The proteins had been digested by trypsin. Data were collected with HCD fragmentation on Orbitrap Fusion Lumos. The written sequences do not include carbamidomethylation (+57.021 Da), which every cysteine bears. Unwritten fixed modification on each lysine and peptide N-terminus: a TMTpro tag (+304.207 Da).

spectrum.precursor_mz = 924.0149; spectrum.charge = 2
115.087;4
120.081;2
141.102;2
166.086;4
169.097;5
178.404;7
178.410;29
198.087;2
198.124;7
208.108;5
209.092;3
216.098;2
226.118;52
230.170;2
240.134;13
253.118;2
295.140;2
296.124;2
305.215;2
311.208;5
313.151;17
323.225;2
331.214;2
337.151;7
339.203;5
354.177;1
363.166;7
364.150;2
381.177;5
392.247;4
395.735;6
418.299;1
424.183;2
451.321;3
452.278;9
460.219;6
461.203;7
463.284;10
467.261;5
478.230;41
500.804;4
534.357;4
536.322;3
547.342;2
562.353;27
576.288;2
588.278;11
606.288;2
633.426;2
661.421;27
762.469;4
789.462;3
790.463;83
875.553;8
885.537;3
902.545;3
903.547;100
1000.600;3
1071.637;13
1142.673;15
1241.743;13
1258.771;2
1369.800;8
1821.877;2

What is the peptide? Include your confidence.
SAVVELPAAVQPQSF [99%]

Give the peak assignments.
b6 (903.547), b5 (790.463), internal-QP (226.118), y4 (478.230), b4 (661.421), b3 (562.353), internal-PQS (313.151), b9 (1142.673), b8 (1071.637), internal-PAA (240.134), b10 (1241.743), y5-H2O (588.278), b2 (463.284), b11 (1369.800), a6 (875.553), internal-QP-CO (198.124), y3-H2O (363.166), y4-NH3 (461.203), y4-H2O (460.219), internal-PA (169.097), internal-PAAV (339.203), internal-PAAVQ (467.261), y3 (381.177), b1 (392.247), y1 (166.086), a5 (762.469), a3 (534.357), b7 (1000.600), b6-H2O (885.537), immonium F (120.081), intact tag (305.215), internal-QS (216.098), internal-PA-CO (141.102), internal-PQS-H2O (295.140), y5 (606.288), a4 (633.426), y3-NH3 (364.150), internal-QS-H2O (198.087), y2 (253.118), internal-QPQ (354.177)

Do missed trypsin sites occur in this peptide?
None present.

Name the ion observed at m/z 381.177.
The peak at m/z 381.177 belongs to y3, i.e. the last 3 residues (QSF), charge 1+.

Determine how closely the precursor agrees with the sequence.
Expected m/z 924.0153; deviation -0.5 ppm.